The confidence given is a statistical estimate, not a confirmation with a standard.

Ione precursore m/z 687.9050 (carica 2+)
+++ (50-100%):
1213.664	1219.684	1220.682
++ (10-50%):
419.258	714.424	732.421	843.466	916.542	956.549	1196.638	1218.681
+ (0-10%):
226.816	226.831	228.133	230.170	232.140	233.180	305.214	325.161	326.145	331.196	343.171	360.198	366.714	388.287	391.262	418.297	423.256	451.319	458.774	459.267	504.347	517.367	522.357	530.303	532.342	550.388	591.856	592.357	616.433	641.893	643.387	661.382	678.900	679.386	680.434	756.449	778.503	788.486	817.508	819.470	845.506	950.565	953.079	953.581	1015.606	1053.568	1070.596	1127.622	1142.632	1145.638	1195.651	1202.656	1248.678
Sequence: [TMTpro]-NIEALAVQGR - high
Modifications: a TMTpro tag on the N-terminus
Chemical formula: C53[13C]7H104N16[15N]2O18
Explained intensity: 28%
Bond coverage: 8 of 9
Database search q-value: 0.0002
From protein: Quinone oxidoreductase (qor, Q6MQZ6)
Location: 224-233
Fragment ions: 232.14 is y(2); 305.21 is cleaved tag; 343.17 is y(3)-NH3; 360.20 is y(3); 391.26 is a(1); 419.26 is b(1); 459.27 is y(4); 504.35 is a(2); 530.30 is y(5); 532.34 is b(2); 643.39 is y(6); 661.38 is b(3); 678.90 is p-H2O 2+; 679.39 is p-NH3 2+; 714.42 is y(7); 732.42 is b(4); 817.51 is a(5); 843.47 is y(8); 845.51 is b(5); 916.54 is b(6); 956.55 is y(9); 1015.61 is b(7)

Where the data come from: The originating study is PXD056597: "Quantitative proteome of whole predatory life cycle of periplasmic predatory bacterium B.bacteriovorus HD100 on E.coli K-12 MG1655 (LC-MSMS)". This sample is of Bdellovibrio bacteriovorus HD100 origin. Conditions of this sample: strain: HD100 and K-12 MG1655; material: cell pellet; genotype: wild type; medium: Ca/HEPES buffer. Protein digestion was performed with trypsin. What were the spectra measured on? Orbitrap Fusion Lumos.